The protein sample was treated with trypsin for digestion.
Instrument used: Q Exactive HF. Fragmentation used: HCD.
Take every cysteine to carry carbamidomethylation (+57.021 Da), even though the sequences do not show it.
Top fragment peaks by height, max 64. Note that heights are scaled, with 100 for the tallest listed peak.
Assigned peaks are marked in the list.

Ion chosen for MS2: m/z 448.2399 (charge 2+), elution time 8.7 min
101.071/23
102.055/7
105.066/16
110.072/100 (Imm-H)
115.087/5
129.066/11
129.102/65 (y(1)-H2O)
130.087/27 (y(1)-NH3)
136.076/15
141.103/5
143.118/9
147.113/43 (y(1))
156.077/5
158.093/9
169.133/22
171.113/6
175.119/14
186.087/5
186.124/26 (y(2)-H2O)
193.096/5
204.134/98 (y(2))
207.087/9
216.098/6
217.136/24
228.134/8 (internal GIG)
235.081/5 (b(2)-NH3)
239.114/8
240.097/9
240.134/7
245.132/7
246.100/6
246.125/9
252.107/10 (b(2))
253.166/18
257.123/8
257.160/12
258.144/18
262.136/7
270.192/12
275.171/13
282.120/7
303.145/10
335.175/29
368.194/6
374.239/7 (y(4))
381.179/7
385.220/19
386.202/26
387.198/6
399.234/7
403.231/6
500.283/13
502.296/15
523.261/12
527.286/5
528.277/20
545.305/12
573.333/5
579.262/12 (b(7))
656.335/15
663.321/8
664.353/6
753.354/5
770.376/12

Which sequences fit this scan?
HNGGGVGIGK, near certain